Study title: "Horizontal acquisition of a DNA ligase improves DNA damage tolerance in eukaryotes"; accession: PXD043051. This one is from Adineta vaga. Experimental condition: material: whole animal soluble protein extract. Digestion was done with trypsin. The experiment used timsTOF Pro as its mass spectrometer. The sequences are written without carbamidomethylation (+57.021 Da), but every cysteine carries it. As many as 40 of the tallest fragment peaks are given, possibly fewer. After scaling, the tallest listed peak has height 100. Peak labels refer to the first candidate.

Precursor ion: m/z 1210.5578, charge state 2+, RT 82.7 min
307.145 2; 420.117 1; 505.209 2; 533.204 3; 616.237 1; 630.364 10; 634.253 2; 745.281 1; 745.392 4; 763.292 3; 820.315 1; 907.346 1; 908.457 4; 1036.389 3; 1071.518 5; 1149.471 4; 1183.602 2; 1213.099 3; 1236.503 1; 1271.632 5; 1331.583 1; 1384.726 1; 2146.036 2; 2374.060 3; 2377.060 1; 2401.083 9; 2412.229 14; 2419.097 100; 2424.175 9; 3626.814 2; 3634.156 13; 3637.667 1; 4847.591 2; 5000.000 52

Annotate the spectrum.
307.145: y_2, 630.364: y_5, 745.392: y_6, 908.457: y_7, 1071.518: y_8, 1271.632: y_10, 1384.726: y_11, 420.117: b_4, 533.204: b_5, 634.253: b_6, 763.292: b_7, 820.315: b_8, 907.346: b_9, 1036.389: b_10, 1149.471: b_11, 1236.503: b_12, 616.237: b_6-H2O, 745.281: b_7-H2O, 1331.583: b_13-H2O, 505.209: a_5

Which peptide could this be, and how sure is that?
CDSGITEGSEISLYYDPLICK [99%]